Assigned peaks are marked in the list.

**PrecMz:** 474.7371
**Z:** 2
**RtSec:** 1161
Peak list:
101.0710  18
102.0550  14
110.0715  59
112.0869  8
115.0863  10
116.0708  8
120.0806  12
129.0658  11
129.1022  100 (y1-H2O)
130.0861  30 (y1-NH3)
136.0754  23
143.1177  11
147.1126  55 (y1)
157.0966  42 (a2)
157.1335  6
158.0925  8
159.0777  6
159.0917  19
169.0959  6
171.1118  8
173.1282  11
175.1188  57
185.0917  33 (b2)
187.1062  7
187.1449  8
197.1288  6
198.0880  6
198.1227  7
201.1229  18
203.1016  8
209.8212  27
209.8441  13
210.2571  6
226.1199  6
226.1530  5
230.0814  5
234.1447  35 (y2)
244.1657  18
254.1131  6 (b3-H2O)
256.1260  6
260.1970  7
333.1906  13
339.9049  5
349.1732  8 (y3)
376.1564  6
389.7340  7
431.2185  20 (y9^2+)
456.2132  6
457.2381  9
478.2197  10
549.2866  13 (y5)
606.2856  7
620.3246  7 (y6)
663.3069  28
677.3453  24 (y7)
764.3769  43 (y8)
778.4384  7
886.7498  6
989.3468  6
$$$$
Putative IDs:
1. SPSGASLDSK - 0.99
Modifications: none
Order not fixed by the main ion series: S6-L7

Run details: The digest was prepared with trypsin. Measured on Q Exactive HF.